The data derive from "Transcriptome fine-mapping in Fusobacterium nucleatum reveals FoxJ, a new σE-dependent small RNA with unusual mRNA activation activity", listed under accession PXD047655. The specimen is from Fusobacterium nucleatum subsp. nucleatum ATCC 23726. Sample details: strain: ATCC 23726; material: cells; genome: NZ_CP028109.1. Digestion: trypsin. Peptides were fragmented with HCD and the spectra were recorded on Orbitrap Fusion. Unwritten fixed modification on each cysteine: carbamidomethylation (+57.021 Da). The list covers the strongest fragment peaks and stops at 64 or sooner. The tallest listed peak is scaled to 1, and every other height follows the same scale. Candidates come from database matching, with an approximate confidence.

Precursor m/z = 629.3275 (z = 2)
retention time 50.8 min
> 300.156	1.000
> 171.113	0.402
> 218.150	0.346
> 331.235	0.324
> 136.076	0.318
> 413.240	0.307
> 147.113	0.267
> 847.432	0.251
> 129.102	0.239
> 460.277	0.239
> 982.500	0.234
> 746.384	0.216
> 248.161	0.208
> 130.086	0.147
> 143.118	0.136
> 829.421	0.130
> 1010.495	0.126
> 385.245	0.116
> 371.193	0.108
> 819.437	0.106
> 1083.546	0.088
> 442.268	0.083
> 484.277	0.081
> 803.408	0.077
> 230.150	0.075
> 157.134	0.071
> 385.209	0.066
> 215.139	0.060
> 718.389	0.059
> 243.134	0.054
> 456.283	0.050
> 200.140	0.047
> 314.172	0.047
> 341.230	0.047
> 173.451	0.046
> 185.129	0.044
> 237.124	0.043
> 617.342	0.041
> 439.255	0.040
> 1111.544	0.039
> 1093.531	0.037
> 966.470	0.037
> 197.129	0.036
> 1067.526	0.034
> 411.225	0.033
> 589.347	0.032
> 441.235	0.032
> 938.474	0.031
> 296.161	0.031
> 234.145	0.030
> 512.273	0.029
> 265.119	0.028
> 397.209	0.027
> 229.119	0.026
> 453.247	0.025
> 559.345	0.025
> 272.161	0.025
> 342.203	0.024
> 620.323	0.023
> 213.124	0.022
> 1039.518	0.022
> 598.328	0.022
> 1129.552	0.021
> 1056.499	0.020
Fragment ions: y1 +K at 147.113, y2 +T at 248.161, y3 +Y at 411.225, y4 +T at 512.273, b2 +AI at 185.129, b3 +R at 341.230, b5 +EF at 617.342, b6 +E at 746.384, b7 +T at 847.432, b8 +Y at 1010.495, b9 +T at 1111.544, y1-H2O at 129.102, y1-NH3 at 130.086, y2-H2O at 230.150, y8-NH3 at 1056.499, b4-NH3 at 453.247, b7-H2O at 829.421, b9-H2O at 1093.531, a2 at 157.134, a5 at 589.347, a6 at 718.389, a7 at 819.437, a8 at 982.500, a9 at 1083.546, parent-H2O++ at 620.323, imm Y at 136.076
Best hit: AIREFETYTK
Probability correct: 99%
Elemental formula: C57H88N14O18; Calculated monoisotopic mass: 1256.6401 Da; Precursor mass error: +0.3 ppm; Intensity explained: 41%; Source protein: Glutaconyl-CoA decarboxylase subunit alpha (gcdA, D5RC23); Location: 574-583; Species: Fusobacterium nucleatum; Precursor neutral mass: 1256.640 Da